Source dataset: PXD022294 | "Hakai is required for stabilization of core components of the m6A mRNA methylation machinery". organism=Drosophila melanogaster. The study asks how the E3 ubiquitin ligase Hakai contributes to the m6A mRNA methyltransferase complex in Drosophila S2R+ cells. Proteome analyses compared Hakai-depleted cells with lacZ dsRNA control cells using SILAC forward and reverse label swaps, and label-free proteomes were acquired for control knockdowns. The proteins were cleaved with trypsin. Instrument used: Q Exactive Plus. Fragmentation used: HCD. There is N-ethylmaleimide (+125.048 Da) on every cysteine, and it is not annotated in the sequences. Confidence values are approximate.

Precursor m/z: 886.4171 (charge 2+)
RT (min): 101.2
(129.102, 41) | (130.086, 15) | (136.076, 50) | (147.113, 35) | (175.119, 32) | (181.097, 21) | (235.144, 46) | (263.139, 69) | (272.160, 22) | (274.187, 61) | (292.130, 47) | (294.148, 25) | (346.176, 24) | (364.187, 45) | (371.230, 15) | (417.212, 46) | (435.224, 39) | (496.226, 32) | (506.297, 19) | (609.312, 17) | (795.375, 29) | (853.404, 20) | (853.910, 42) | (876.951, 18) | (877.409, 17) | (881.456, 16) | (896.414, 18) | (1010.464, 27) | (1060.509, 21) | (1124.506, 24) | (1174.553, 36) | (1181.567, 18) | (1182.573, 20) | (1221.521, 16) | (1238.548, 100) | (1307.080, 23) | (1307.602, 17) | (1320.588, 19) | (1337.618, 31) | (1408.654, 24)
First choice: VYTAVNNNTGELMAM[+15.9949]K (prob. 75%); or VYTAVNNNTGELM[+15.9949]AMK (prob. 25%)
These differ only in where the modification sits.
Protein: Mitogen-activated protein kinase kinase kinase 4 (Mekk1, Q95YH7); Taxon: Drosophila melanogaster; Neutral mass: 1770.820 Da
Marked peaks, taking the likeliest candidate:
- 129.102: y1-H2O
- 130.086: y1-NH3
- 136.076: imm(Y)
- 147.113: y1
- 235.144: a2
- 263.139: b2
- 272.160: int(TAV)
- 294.148: y2
- 346.176: b3-H2O
- 364.187: b3
- 417.212: b4-H2O
- 435.224: b4
- 496.226: y4
- 609.312: y5
- 795.375: y7
- 877.409: precursor-H2O²⁺
- 896.414: y8
- 1010.464: y9
- 1060.509: y10-CH4SO
- 1124.506: y10
- 1174.553: y11-CH4SO
- 1221.521: y11-NH3
- 1238.548: y11
- 1320.588: y12-NH3
- 1337.618: y12
- 1408.654: y13